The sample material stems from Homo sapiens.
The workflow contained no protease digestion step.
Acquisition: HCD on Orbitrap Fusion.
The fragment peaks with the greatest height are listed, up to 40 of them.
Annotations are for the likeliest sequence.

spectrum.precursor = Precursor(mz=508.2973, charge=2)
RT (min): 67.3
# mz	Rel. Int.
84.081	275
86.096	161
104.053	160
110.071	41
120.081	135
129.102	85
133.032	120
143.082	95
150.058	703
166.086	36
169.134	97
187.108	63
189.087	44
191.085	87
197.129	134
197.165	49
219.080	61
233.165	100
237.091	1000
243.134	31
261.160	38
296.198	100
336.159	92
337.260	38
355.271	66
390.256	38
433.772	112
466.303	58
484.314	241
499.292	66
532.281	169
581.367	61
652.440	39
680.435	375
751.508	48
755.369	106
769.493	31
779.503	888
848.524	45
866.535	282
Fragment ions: y1 +M = 150.058; y2 +S = 237.091; y3 +V = 336.159; y5 +PV = 532.281; b3 +KLL = 355.271; b4 +E = 484.314; b5 +P = 581.367; b6 +V = 680.435; b7 +V = 779.503; b7^2 = 390.256; b8 +S = 866.535; b8^2 = 433.772; y2-H2O = 219.080; b3-H2O = 337.260; b4-H2O = 466.303; b8-H2O = 848.524; a6 = 652.440; a7 = 751.508; parent-H2O^2 = 499.292; internal PV-CO = 169.134; internal VS = 187.108; internal PV = 197.129; internal LE = 243.134; internal PVV = 296.198; imm. K-NH3 = 84.081; imm. L/I = 86.096; imm. M = 104.053
Proposed sequence: KLLEPVVSM
Match confidence: 99%
Alternatives: none close
Modifications: none
Molecular formula: C46H82N10O13S
Calculated monoisotopic mass: 1014.5784 Da
Mass error: +1.7 ppm
Bonds covered: 6 of 8
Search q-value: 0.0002
Source protein: Vacuolar protein sorting-associated protein 4B (VPS4B, O75351)
Residues: 403-411
Organism: Homo sapiens